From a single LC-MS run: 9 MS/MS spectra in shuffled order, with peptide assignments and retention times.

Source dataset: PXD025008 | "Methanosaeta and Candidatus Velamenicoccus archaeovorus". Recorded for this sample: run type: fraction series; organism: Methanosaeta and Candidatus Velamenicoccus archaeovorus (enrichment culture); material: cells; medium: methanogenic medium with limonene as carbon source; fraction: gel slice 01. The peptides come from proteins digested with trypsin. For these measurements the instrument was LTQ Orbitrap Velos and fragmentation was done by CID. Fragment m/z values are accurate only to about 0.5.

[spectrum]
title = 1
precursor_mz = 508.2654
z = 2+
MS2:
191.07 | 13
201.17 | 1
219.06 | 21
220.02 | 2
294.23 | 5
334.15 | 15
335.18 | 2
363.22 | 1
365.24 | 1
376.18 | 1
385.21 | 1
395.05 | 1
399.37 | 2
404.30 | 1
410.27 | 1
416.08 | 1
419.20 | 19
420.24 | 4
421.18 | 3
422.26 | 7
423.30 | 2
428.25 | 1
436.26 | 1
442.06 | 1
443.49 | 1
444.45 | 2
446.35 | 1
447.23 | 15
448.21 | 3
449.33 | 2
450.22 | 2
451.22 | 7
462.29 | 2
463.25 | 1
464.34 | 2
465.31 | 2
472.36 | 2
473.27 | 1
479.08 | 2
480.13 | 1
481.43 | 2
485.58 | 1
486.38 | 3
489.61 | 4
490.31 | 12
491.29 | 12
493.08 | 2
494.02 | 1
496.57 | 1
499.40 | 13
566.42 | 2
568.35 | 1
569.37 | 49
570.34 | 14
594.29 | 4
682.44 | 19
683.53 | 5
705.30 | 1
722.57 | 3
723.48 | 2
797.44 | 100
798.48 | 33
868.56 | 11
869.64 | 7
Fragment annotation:
y2 294.23
y3 422.26
y4 569.37
y5 682.44
y6 797.44
y7 868.56
b2 219.06
b3 334.15
b4 447.23
b5 594.29
a2 191.07
a4 419.20
precursor-H2O^2 499.40
y3 M+1 423.30
b4 M+1 448.21
y4 M+1 570.34
y5 M+1 683.53
y6 M+1 798.48
y7 M+1 869.64
Proposed sequence: FADIFQFK
Estimated probability: 0.99
Next best: nothing close
Retention time: 62.0 min

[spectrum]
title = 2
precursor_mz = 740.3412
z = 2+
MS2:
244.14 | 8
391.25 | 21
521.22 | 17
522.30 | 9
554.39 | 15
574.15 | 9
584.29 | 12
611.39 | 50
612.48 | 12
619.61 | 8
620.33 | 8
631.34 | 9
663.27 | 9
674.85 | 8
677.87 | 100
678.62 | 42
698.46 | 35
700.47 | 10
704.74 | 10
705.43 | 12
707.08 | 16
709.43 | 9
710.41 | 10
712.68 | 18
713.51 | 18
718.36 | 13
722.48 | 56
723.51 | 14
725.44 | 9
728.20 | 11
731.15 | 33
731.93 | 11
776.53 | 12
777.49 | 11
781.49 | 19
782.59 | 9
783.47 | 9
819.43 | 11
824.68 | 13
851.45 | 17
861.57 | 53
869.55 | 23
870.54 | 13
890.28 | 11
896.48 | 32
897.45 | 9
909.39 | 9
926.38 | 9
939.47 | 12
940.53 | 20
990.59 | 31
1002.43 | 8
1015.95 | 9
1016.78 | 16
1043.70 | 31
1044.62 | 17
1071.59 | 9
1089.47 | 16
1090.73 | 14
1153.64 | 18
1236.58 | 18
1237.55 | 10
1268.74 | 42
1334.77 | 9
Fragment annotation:
y2 244.14
y3 391.25
y4 554.39
y5 611.39
y7 781.49
y8 896.48
y9 1043.70
b5 584.29
b8 869.55
b9 926.38
b10 1089.47
b11 1236.58
b8-H2O 851.45
b10-H2O 1071.59
precursor-H2O^2 731.15
y5 M+1 612.48
y7 M+1 782.59
b8 M+1 870.54
y8 M+1 897.45
y9 M+1 1044.62
b11 M+1 1237.55
Proposed sequence: ASDYFDGIGYFPK
Estimated probability: 0.99
Next best: nothing close
Retention time: 61.5 min

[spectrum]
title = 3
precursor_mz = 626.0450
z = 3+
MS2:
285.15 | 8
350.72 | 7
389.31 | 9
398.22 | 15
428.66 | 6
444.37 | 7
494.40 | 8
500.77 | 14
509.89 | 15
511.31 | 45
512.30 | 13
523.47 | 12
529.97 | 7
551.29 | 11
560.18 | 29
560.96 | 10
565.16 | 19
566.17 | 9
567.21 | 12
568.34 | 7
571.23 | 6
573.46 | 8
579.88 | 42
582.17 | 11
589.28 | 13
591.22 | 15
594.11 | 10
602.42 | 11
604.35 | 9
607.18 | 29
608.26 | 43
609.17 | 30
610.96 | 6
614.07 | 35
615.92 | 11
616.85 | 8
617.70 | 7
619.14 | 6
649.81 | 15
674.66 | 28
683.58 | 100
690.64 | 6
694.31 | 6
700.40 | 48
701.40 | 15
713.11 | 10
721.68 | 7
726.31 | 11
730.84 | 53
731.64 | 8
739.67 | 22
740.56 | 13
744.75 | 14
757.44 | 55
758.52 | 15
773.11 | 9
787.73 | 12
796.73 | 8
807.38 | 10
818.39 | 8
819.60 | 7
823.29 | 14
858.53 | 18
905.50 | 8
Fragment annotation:
y3 389.31
y6 700.40
y6^2 350.72
y7 757.44
y8 858.53
y10^2 529.97
y13^2 683.58
y15^2 796.73
b3 285.15
b4 398.22
b5 511.31
b6 608.26
b9 905.50
b10^2 509.89
b9-H2O^2 444.37
b12-H2O^2 579.88
b5 M+1 512.30
y6 M+1 701.40
y7 M+1 758.52
Proposed sequence: VNAIIPPLSLTGPTLTIR
Estimated probability: 0.99
Next best: nothing close
Retention time: 71.2 min

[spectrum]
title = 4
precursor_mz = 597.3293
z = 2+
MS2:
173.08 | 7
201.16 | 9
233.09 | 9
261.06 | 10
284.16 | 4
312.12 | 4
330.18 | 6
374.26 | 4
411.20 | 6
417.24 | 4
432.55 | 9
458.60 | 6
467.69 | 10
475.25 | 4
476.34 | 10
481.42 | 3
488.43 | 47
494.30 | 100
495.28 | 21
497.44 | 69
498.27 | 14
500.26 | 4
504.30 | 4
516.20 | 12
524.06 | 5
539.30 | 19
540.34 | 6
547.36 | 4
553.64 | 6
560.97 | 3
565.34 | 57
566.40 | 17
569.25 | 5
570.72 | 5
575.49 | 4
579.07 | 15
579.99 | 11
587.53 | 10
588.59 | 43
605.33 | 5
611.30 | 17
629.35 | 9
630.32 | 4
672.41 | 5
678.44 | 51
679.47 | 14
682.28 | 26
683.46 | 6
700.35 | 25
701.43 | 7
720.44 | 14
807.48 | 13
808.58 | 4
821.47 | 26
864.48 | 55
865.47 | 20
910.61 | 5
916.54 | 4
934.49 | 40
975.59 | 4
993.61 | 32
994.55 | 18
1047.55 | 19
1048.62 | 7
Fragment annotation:
y2 284.16
y4 494.30
y5 565.34
y6 678.44
y7 807.48
y8 864.48
y9 993.61
y9^2 497.44
b2 201.16
b3 330.18
b5 516.20
b6 629.35
b7 700.35
b9 910.61
b10 1047.55
y4-H2O 476.34
y5-H2O 547.36
y9-H2O 975.59
y9-H2O^2 488.43
b3-H2O 312.12
b6-H2O 611.30
b7-H2O 682.28
a2 173.08
a7 672.41
precursor-H2O^2 588.59
y4 M+1 495.28
y5 M+1 566.40
b6 M+1 630.32
y6 M+1 679.47
b7-H2O M+1 683.46
b7 M+1 701.43
y7 M+1 808.58
y8 M+1 865.47
y9 M+1 994.55
b10 M+1 1048.62
Proposed sequence: SLEGELAPLHK
Estimated probability: 0.99
Next best: nothing close
Retention time: 35.7 min

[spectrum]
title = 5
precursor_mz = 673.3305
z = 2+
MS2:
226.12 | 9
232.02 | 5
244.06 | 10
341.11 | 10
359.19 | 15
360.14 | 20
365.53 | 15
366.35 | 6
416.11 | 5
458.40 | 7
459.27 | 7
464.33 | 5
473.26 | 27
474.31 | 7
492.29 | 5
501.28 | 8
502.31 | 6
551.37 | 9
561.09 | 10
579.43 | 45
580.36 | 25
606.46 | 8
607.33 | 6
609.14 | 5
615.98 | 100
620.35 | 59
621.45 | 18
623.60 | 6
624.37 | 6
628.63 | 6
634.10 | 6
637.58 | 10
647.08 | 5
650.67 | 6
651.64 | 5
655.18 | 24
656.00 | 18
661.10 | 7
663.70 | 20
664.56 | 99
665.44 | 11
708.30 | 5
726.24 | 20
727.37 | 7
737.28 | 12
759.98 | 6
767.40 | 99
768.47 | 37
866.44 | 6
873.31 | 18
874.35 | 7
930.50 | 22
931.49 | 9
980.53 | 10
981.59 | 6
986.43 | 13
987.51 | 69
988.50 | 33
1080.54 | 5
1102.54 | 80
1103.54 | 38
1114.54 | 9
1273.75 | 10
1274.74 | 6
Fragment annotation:
y2 232.02
y3 360.14
y4 473.26
y5 620.35
y6 767.40
y7 930.50
y8 987.51
y9 1102.54
y10^2 615.98
b2 244.06
b3 359.19
b4 416.11
b6 726.24
b7 873.31
b8 986.43
b9 1114.54
b2-H2O 226.12
b3-H2O 341.11
b6-H2O 708.30
precursor-H2O^2 664.56
y4 M+1 474.31
y5 M+1 621.45
b6 M+1 727.37
y6 M+1 768.47
b7 M+1 874.35
y7 M+1 931.49
y8 M+1 988.50
y9 M+1 1103.54
Proposed sequence: DKDGYFFIQGR
Estimated probability: 0.99
Next best: nothing close
Retention time: 46.6 min

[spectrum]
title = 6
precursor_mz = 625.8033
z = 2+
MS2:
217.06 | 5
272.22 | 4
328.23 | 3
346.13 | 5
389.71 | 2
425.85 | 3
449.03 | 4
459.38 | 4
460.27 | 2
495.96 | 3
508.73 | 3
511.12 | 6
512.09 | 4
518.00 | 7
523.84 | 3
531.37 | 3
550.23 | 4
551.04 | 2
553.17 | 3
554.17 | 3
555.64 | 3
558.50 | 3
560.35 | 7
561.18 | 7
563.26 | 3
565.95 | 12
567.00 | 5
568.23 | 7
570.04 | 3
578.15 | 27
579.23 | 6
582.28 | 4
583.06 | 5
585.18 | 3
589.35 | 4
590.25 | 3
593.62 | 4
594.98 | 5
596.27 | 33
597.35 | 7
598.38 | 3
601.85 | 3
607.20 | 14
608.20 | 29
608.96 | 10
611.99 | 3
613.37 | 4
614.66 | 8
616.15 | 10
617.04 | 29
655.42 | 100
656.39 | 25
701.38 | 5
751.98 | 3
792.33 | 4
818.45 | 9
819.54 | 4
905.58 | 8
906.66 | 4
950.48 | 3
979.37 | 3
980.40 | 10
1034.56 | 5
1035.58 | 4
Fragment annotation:
y4 459.38
y6 655.42
y7 818.45
y8 905.58
y9 1034.56
b2 217.06
b3 346.13
b5 596.27
b7 792.33
b5-H2O 578.15
a5 568.23
precursor-H2O^2 617.04
b5-H2O M+1 579.23
b5 M+1 597.35
y6 M+1 656.39
y7 M+1 819.54
y8 M+1 906.66
y9 M+1 1035.58
Proposed sequence: SEESYPVANVR
Estimated probability: 0.99
Next best: nothing close
Retention time: 26.4 min

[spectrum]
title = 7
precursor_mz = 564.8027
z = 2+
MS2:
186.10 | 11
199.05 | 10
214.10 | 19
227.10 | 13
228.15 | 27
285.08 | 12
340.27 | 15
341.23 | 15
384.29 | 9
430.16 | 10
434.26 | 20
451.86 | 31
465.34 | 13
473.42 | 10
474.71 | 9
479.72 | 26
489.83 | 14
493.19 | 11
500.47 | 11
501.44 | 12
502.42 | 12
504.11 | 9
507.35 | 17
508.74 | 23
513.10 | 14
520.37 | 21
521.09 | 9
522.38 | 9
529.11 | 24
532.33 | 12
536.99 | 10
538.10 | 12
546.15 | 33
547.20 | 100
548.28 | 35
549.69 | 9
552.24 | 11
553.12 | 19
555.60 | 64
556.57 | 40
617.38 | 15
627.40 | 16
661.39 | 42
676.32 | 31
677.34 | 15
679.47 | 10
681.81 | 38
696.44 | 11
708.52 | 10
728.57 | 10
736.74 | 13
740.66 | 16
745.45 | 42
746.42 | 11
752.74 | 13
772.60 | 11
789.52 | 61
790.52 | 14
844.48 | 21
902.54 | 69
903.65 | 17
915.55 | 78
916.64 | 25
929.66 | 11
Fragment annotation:
y4 502.42
y5 617.38
y6 745.45
y7 844.48
y8 915.55
b2 214.10
b3 285.08
b4 384.29
b6 627.40
a2 186.10
precursor-H2O^2 555.60
y6 M+1 746.42
y8 M+1 916.64
Proposed sequence: NVAVQDIVDR
Estimated probability: 0.99
Next best: nothing close
Retention time: 37.1 min

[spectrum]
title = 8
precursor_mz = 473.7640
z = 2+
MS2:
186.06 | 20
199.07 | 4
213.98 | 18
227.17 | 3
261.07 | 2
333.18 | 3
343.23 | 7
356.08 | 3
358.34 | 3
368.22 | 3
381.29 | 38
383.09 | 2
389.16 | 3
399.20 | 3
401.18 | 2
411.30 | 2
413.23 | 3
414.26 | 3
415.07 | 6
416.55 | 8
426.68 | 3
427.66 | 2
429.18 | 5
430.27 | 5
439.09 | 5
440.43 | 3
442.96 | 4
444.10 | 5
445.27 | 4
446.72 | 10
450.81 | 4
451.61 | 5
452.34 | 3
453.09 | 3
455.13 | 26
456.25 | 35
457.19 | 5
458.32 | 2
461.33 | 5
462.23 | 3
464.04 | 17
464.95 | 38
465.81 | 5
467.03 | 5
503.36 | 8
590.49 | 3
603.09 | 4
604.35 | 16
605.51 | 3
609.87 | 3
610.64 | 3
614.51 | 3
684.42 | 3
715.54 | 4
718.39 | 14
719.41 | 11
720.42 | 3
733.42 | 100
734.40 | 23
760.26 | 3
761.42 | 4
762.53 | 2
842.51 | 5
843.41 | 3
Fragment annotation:
y3 333.18
y5 503.36
y6 604.35
y7 733.42
b2 213.98
b3 343.23
b4 444.10
b7-NH3 684.42
a2 186.06
precursor-H2O^2 464.95
y6 M+1 605.51
y7 M+1 734.40
Proposed sequence: NVETGLSVK
Estimated probability: 0.99
Next best: nothing close
Retention time: 23.1 min

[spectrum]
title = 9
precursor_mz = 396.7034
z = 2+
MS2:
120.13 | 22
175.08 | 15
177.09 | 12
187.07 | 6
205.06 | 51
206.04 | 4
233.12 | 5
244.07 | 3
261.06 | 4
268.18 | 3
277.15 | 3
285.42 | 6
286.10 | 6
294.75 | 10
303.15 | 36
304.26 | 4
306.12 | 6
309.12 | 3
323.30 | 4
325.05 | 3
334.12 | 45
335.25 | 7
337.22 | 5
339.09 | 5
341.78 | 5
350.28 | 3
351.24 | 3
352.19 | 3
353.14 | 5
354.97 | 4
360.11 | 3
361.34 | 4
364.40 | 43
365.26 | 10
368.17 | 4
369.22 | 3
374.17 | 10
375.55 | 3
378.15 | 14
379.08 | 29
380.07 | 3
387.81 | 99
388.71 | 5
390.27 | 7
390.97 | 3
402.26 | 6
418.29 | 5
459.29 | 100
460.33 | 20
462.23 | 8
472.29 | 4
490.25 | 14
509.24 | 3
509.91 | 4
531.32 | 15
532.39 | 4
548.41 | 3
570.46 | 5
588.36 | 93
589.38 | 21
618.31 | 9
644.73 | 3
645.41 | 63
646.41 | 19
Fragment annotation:
y1 175.08
y2 303.15
y3 402.26
y4 459.29
y5 588.36
y5^2 294.75
y6 645.41
b2 205.06
b3 334.12
b5 490.25
b6 618.31
b2-H2O 187.07
b5-H2O 472.29
a2 177.09
a3 306.12
precursor-H2O^2 387.81
y4 M+1 460.33
y5 M+1 589.38
y6 M+1 646.41
Proposed sequence: FGEGVQR
Estimated probability: 0.99
Next best: nothing close
Retention time: 16.8 min